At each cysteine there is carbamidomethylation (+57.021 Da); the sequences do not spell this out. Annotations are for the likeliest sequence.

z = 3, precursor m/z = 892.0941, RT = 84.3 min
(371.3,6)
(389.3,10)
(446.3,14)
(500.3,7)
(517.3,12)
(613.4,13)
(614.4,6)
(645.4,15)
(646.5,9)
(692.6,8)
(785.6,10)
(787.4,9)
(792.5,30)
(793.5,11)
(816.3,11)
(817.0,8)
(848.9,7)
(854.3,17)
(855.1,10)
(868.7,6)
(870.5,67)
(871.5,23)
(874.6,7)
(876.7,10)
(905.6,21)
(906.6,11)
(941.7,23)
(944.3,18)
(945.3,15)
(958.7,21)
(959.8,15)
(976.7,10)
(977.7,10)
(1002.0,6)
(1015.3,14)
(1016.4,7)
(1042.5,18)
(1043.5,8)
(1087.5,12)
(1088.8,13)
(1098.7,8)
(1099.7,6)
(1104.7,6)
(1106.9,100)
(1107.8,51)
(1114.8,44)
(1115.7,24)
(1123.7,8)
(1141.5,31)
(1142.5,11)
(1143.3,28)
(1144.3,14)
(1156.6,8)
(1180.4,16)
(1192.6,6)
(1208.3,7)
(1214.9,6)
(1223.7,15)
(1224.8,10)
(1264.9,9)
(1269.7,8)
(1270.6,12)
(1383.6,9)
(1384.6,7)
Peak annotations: y3 = 389.3; y4 = 446.3; y5 = 517.3; y6 = 645.4; y7 = 792.5; y8 = 905.6; y9 = 976.7; y15++ = 817.0; b5 = 500.3; b6 = 613.4; b10 = 1042.5; b11 = 1141.5; b12 = 1270.6; b13 = 1383.6; b13++ = 692.6; b15++ = 785.6; b23++ = 1208.3; b24++ = 1264.9; y3-H2O = 371.3; y9-H2O = 958.7; b17-H2O++ = 876.7; b21++ or y21-H2O++ = 1114.8; b6 M+1 = 614.4; y7 M+1 = 793.5; y8 M+1 = 906.6; y9-H2O M+1 = 959.8; b10 M+1 = 1043.5; b11 M+1 = 1142.5; b13 M+1 = 1384.6
Assignment: DPDTAIDDAQVELDAQ[Deamidated]ALFQAGELK
Certainty: 60%
Competing matches: DPDTAIDDAQVELDAQALFQAGELK as its M+1 isotope (15%); DPDTAIDDAQ[Deamidated]VELDAQALFQAGELK (10%)
Precursor neutral mass: 2673.260 Da

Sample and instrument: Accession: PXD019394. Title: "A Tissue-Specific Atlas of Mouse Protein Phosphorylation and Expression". Origin (species): Mus musculus. The sample: run type: fraction series; material: brain; extract: whole proteome, in-gel tryptic digest; fraction: 10. Proteins were subjected to digestion with trypsin. Acquisition: CID on LTQ Orbitrap. MS2 resolution: low (0.5 m/z tolerance).